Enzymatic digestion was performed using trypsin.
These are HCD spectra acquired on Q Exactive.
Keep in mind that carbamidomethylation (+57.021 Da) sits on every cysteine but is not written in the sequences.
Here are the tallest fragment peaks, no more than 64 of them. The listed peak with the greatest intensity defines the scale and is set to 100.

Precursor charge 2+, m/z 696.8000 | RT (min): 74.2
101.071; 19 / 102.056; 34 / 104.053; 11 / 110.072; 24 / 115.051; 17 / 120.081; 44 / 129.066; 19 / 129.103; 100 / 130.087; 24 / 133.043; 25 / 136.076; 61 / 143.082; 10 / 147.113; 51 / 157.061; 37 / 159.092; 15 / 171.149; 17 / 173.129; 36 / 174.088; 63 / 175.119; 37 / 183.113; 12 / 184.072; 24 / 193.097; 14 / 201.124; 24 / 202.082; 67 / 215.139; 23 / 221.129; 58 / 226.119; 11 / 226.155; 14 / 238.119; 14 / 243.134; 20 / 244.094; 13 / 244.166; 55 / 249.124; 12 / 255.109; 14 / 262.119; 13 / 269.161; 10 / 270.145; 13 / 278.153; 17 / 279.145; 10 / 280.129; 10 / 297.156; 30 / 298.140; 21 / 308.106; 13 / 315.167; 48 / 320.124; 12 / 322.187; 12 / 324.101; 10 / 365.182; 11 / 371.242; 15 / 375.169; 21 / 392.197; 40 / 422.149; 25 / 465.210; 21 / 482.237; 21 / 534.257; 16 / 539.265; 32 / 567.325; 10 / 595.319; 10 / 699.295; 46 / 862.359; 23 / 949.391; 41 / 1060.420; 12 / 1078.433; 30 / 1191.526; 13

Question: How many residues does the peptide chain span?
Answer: The peptide has 11 residues.

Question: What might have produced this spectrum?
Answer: NSLESYCFNMK
Reliability: near certain, 99%

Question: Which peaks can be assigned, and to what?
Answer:
y1 147.113
y2 278.153
y3 392.197
y4 539.265
y5 699.295
y6 862.359
y7 949.391
y8 1078.433
y9 1191.526
b2 202.082
b3 315.167
y1-18 129.103
y1-17 130.087
y3-17 375.169
y8-18 1060.420
b2-18 184.072
b3-18 297.156
b3-17 298.140
a2 174.088
internal-SL-28 173.129
internal-SL-18 183.113
internal-SL 201.124
internal-LE-28 215.139
internal-LE 243.134
internal-FN 262.119
internal-CF 308.106
internal-YC 324.101
internal-CFN 422.149
imm E 102.056
imm M 104.053
imm F 120.081
imm C(cam) 133.043
imm Y 136.076

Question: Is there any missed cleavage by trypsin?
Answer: None.

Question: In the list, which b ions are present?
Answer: b2 and b3.

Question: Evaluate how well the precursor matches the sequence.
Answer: Theoretical m/z = 696.7998, thus error = +0.3 ppm.